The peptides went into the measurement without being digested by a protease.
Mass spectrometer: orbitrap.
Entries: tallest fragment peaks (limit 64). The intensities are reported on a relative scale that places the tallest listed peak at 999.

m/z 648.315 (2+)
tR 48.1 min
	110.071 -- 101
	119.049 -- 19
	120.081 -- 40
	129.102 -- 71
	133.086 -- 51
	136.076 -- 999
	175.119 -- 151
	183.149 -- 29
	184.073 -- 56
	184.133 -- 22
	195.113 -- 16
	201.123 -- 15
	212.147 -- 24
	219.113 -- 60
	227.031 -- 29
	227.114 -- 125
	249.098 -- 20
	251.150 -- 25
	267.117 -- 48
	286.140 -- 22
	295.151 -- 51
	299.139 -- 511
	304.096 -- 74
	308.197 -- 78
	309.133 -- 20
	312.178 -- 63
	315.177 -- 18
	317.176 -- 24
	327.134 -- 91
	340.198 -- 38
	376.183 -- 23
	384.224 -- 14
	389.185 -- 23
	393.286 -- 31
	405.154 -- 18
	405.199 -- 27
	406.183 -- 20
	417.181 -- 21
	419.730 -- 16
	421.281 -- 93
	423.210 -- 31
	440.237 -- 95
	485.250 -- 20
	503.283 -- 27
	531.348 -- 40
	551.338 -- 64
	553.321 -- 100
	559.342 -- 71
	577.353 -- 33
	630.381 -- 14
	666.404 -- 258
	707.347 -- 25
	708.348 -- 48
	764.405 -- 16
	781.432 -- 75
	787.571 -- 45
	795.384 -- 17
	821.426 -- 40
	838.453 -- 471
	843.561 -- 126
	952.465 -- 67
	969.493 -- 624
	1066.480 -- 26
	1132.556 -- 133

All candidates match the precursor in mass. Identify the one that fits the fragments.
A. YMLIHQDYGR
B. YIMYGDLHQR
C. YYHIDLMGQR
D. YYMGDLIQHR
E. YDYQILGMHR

Answer: D
Matching b and y ions: 2 for A, 4 for B, 5 for C, 12 for D and 3 for E.

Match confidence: confident
Ion assignments: 110.071 -> immonium H; 136.076 -> immonium Y; 175.119 -> y(1)+; 286.140 -> internal GDL; 295.151 -> y(2)-NH3+; 299.139 -> a(2)+; 304.096 -> internal MGD; 312.178 -> y(2)+; 327.134 -> b(2)+; 417.181 -> internal MGDL; 419.730 -> y(7)++; 423.210 -> y(3)-NH3+; 440.237 -> y(3)+; 485.250 -> y(8)++; 553.321 -> y(4)+; 666.404 -> y(5)+; 764.405 -> y(6)-NH3+; 781.432 -> y(6)+; 821.426 -> y(7)-NH3+; 838.453 -> y(7)+; 952.465 -> y(8)-NH3+; 969.493 -> y(8)+; 1132.556 -> y(9)+